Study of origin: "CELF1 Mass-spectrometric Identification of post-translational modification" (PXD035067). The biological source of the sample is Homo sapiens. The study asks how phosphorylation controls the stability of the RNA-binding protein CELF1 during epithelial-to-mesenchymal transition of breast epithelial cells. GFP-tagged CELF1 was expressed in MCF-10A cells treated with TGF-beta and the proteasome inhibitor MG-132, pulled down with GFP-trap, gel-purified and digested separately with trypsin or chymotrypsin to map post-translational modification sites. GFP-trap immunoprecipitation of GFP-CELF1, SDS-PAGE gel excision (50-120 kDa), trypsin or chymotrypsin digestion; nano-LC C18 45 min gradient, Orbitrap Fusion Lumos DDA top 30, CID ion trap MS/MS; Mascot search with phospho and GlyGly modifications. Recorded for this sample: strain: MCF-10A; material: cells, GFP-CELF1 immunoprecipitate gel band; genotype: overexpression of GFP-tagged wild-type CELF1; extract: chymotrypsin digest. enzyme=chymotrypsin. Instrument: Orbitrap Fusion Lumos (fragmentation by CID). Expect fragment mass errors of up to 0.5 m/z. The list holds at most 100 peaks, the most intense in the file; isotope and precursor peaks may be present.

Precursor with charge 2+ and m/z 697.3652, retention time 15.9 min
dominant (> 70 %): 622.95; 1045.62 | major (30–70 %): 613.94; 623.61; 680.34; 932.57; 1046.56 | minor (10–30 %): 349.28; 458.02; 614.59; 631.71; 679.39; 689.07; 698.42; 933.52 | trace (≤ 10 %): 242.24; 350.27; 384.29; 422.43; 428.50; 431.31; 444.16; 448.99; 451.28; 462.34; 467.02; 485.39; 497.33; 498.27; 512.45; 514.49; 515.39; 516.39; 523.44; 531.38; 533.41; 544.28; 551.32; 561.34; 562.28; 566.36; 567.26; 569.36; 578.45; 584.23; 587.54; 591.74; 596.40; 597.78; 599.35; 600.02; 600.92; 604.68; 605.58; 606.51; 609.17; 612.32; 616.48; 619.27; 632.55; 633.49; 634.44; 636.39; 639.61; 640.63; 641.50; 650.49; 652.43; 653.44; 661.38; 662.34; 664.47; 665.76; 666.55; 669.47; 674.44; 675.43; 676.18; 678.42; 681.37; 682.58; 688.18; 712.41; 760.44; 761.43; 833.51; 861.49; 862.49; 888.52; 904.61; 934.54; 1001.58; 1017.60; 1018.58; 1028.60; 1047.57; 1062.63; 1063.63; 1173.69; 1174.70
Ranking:
1) TTRAMAQTAIKAM | almost certain
Modified residues: none | Error: -4.2 ppm | Intensity explained: 41% | Bond coverage: 7 of 12 | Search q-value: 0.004 | Source protein: CUGBP Elav-like family member 1 (CELF1, Q92879) | Residues whose order the peaks leave open: R3-M5, A6-Q7, K11-A12
Marked peaks:
- 349.28: y3
- 462.34: y4
- 634.44: y6
- 596.40: y11^2
- 561.34: b5
- 760.44: b7
- 861.49: b8
- 932.57: b9
- 1045.62: b10
- 622.95: b12^2
- 458.02: b9-18^2
- 350.27: y3 isotope
- 761.43: b7 isotope
- 862.49: b8 isotope
- 933.52: b9 isotope
- 1046.56: b10 isotope